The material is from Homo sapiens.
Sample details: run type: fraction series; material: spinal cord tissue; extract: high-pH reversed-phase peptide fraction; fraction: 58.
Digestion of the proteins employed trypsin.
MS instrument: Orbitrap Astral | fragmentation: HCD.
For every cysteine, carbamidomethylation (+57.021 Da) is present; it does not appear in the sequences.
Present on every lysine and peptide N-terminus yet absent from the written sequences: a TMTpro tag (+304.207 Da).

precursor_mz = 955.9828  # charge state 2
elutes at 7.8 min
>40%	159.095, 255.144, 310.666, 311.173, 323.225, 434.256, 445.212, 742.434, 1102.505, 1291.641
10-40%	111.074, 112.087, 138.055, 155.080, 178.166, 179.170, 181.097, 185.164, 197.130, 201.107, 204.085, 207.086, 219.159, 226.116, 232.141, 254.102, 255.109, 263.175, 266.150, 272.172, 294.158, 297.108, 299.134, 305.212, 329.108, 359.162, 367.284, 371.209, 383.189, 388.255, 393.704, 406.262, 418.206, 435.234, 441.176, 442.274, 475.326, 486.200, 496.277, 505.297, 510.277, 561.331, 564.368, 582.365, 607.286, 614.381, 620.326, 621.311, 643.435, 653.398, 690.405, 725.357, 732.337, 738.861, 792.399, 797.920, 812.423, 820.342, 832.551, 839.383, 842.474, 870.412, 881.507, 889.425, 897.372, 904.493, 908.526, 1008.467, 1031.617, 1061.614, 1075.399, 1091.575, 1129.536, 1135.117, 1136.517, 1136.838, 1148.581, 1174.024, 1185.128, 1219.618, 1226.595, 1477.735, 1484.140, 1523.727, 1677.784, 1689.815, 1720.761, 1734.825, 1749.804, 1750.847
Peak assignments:
272.172  y2
435.234  y3
621.311  y4
1091.575  y9
1291.641  y11
1477.735  y13
434.256  b1
505.297  b2
620.326  b3
1148.581  b8
1219.618  b9
255.144  y2-NH3
418.206  y3-NH3
889.425  b6-H2O
406.262  a1
112.087  R-NH3 immonium
Match: EADAESLQAAWYPR
Assignment confidence: 0.99
Other possibilities: none
Monoisotopic mass: 1909.9495 Da | Error: +0.8 ppm | Bonds covered: 9 of 13 | Taxon: Homo sapiens | Precursor neutral mass: 1909.951 Da